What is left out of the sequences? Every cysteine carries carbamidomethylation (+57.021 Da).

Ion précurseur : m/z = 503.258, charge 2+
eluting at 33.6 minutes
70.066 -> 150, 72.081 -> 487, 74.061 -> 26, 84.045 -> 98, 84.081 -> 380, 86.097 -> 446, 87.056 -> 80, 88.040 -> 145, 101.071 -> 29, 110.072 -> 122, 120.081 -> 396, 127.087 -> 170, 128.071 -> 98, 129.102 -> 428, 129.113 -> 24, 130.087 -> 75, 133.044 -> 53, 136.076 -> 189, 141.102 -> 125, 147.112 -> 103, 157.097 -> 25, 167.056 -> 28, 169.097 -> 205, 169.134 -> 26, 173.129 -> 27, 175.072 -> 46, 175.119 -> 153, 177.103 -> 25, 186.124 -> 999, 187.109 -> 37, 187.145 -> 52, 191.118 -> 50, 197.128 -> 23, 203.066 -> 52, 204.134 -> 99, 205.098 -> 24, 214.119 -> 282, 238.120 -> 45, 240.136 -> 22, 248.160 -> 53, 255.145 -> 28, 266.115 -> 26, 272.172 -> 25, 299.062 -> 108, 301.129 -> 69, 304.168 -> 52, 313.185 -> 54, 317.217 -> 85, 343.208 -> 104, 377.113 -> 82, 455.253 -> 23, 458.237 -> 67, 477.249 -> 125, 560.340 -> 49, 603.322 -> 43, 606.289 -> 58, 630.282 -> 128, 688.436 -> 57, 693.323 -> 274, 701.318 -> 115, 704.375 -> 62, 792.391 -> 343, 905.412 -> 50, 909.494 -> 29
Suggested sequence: NVVSECLGK
Est. probability: 0.99
Calculated mass: 1004.4961 Da; Bonds covered: 7 of 8; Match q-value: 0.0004; From protein: TATA-binding protein interacting (TIP20) domain-containing protein (DPMN_021261, A0A9D4SBN0); Protein's organism: Dreissena polymorpha; Stretches of unproven order: N1-V2
Peak labels:
72.081,Imm-V
84.045,Imm-E-H2O
84.081,Imm-K-NH3
86.097,Imm-L/I
87.056,a1
129.102,y1-H2O
130.087,y1-NH3
133.044,Imm-C(cam)
147.112,y1
186.124,a2
187.109,y2-NH3
204.134,y2
214.119,b2
313.185,b3
317.217,y3
377.113,int SEC
477.249,y4
606.289,y5
693.323,y6
792.391,y7

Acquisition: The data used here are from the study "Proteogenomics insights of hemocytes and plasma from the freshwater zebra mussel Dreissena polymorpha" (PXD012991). Source organism: Dreissena polymorpha. Enzyme used for proteolysis: trypsin. Instrument of acquisition: Q Exactive.